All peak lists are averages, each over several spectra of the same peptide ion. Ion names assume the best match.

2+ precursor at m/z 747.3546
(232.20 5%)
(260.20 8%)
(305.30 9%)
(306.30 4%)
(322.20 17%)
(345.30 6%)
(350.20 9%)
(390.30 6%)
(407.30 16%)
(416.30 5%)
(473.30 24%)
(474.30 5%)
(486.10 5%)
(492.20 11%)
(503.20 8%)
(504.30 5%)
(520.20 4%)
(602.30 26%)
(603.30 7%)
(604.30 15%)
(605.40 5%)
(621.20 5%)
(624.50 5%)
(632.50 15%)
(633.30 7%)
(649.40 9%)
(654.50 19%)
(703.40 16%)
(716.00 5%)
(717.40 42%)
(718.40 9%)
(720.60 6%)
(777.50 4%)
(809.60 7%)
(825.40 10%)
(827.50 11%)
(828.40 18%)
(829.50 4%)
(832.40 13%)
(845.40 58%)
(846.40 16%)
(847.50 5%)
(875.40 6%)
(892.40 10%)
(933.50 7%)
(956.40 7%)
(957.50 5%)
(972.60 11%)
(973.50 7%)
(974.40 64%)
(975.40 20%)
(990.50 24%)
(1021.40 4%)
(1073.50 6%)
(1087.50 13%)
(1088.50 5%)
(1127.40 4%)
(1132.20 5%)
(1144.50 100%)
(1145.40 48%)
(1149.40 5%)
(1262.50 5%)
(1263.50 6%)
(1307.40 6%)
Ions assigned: 1144.50 y11, 974.40 y9, 845.40 y8, 1145.40 y11 iso1, 717.40 y7, 602.30 y6, 473.30 y5, 975.40 y9 iso1, 654.50 y12^2, 828.40 y8-NH3, 322.20 a2, 846.40 y8 iso1, 407.30 b3, 1087.50 y10, 827.50 y8-H2O, 492.20 a4, 892.40 b7, 649.40 b5, 350.20 b2, 718.40 y7 iso1, 503.20 b4-NH3, 956.40 y9-H2O, 603.30 y6 iso1, 875.40 b7-NH3, 345.30 y3, 1262.50 b11, 1088.50 y10 iso1, 474.30 y5 iso1, 416.30 y4, 232.20 y2, 1149.40 b10, 1021.40 b8, 829.50 y8-NH3 iso1, 520.20 b4, 777.50 b6
Proposed peptides:
1. WYGLEQDEGALGR: very strong
Modifications: none; Molecular formula: C66H96N18O22; Cleavages seen: 11 of 12; Protein: Uncharacterized ABC transporter permease YbbP (ybbP, P77504); Taxon: Escherichia coli; Stretches of unproven order: G12-R13

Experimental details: Sample: Escherichia coli. How were the ions fragmented? By CID. Fragments were measured at unit resolution, so match them within 0.5 m/z.